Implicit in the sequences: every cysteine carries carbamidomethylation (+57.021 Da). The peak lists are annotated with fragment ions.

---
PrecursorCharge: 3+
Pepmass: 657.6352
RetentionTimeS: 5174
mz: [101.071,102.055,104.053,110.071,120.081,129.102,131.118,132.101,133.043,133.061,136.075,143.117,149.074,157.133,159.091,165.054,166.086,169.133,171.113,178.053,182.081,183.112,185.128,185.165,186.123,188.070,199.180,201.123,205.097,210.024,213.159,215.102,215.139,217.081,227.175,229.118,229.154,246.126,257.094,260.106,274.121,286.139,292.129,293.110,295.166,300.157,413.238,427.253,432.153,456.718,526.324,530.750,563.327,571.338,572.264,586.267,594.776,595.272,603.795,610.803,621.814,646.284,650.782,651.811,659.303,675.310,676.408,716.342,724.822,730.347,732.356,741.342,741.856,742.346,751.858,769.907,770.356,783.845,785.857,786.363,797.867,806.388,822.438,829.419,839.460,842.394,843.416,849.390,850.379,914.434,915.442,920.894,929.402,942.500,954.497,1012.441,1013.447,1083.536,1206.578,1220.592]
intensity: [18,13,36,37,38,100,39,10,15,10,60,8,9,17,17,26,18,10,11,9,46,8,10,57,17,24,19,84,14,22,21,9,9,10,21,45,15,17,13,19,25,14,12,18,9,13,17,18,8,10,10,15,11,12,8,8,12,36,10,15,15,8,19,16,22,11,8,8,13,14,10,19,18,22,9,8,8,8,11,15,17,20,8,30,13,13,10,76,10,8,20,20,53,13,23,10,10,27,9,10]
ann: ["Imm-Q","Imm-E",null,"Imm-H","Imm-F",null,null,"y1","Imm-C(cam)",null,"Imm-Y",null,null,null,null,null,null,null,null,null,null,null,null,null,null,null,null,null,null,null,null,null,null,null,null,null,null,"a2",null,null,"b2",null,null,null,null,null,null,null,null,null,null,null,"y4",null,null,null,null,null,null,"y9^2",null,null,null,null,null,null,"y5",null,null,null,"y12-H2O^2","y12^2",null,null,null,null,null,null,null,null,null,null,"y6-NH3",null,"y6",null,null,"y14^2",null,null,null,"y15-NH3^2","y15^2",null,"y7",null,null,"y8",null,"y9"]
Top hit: ICSESSSHEDYIRQFL
Chance of being right: 0.99
Next best: none
Modified residues: only the fixed ones
Formula: C84H127N23O30S
Theoretical neutral mass: 1969.8840 Da
Error: -0.1 ppm
Intensity explained: 27%
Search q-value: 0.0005
Protein match: Biliverdin reductase A (BLVRA, P53004)
Location: 73-88
Organism: Homo sapiens
Neutral mass: 1969.884 Da
Residues whose order the peaks leave open: S3-E4, R13-F15

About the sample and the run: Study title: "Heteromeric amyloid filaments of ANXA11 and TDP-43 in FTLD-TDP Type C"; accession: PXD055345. Origin (species): Homo sapiens. Sample conditions: material: prefrontal cortex, sarkosyl-insoluble filament extract; clinical group: FTLD-TDP type C; extract: sarkosyl-insoluble, chymotrypsin digest; fraction: 4. Digested with chymotrypsin. Tandem mass spectra were obtained on Q Exactive Plus by means of HCD fragmentation.